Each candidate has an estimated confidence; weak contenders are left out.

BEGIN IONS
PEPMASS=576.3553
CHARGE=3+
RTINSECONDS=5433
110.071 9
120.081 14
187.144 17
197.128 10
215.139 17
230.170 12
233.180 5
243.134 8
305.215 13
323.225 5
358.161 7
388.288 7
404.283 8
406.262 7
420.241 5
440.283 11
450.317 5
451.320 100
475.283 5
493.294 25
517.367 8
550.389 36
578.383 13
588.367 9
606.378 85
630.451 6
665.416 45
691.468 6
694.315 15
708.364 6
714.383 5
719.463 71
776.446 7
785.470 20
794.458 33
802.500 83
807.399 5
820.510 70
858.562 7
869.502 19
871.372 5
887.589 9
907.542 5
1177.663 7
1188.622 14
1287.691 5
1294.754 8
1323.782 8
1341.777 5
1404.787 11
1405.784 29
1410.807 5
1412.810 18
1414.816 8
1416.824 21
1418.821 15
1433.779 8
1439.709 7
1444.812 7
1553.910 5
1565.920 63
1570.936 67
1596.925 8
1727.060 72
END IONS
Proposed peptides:
1) [+304.2071]-TSLLTLEDVK[+304.2071]: high, 99%
Formula: C65[13C]14H137N13[15N]4O24 | Theoretical neutral mass: 1726.0373 Da | Precursor error: +3.9 ppm | Explained intensity: 54% | Backbone bonds with an ion: 9 of 9 | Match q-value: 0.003 | Measured neutral mass: 1726.044 Da
Explained peaks: internal-LT-CO at 187.144 | internal-LT-H2O at 197.128 | internal-LT at 215.139 | internal-LE at 243.134 | tag ion at 305.215 | internal-LED at 358.161 | b1 at 406.262 | y1 at 451.320 | b2-H2O at 475.283 | b2 at 493.294 | y2 at 550.389 | a3 at 578.383 | b3-H2O at 588.367 | b3 at 606.378 | y3 at 665.416 | a4 at 691.468 | b4 at 719.463 | y4-H2O at 776.446 | y4 at 794.458 | b5-H2O at 802.500 | b5 at 820.510 | y5 at 907.542 | b8 at 1177.663

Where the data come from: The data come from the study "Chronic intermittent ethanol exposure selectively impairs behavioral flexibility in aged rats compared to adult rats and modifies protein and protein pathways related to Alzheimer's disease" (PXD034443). Sample origin: Rattus norvegicus. The peptides result from digestion with trypsin. Spectrometer: Q Exactive HF.